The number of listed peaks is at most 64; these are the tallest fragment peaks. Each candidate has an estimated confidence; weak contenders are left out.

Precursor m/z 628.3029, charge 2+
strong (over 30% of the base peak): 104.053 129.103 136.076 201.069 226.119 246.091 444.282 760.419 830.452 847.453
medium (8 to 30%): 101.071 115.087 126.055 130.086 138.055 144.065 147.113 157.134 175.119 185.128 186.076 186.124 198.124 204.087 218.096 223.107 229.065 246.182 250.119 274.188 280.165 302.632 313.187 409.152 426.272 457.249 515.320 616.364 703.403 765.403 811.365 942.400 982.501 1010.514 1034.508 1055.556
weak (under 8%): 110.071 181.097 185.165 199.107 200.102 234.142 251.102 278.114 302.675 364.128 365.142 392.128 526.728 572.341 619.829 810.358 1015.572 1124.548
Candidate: MNYSGSTAPTVK, high, 99%
Molecular formula: C53H86N14O19S
Theoretical neutral mass: 1254.5914 Da
Explained intensity: 59%
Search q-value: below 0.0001
From protein: Titin (A0A068YHM8)
Protein positions: 428-439
Protein's organism: Echinococcus multilocularis
Neutral mass: 1254.591 Da
Annotation:
* 147.113 = y1
* 246.182 = y2
* 444.282 = y4
* 515.320 = y5
* 616.364 = y6
* 703.403 = y7
* 760.419 = y8
* 847.453 = y9
* 1010.514 = y10
* 1124.548 = y11
* 246.091 = b2
* 409.152 = b3
* 129.103 = y1-H2O
* 130.086 = y1-NH3
* 426.272 = y4-H2O
* 229.065 = b2-NH3
* 392.128 = b3-NH3
* 218.096 = a2
* 181.097 = internal PT-H2O
* 199.107 = internal PT
* 223.107 = internal YS-CO
* 250.119 = internal NY-CO
* 251.102 = internal YS
* 278.114 = internal NY
* 104.053 = M immonium
* 136.076 = Y immonium

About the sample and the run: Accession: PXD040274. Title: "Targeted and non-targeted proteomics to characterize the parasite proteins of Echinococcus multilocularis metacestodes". The sample analysed here came from Echinococcus multilocularis. Conditions of this sample: material: metacestode vesicle tissue; method: nanoLC C18, Q Exactive, data-dependent label-free. The digest was prepared with trypsin. Peptides were fragmented with HCD.